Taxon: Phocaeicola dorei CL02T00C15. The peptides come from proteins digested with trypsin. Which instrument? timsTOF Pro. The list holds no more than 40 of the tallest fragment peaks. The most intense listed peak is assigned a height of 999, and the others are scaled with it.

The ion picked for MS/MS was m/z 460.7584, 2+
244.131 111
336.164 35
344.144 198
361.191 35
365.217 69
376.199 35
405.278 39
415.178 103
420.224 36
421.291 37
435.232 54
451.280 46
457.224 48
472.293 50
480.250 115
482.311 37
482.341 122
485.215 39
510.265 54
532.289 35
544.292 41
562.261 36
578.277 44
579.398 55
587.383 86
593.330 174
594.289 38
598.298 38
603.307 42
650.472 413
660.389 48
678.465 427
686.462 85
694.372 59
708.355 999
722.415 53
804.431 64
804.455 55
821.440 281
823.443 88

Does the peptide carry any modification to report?
None.

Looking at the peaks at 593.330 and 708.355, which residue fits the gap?
The interval measures 115.025 and matches aspartate (D), residue mass 115.027.

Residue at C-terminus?
Lysine, symbol K.

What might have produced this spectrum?
1. VIDIDAFK (near certain)

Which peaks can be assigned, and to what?
- internal DID, 344.14
- y3, 365.22
- y5, 593.33
- y6, 708.36
- y7, 821.44

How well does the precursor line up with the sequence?
Theory gives m/z 460.7580; the error is then +0.8 ppm.

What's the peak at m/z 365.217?
Ion y3 is the peak at m/z 365.217: the last 3 residues (AFK), charge 1+.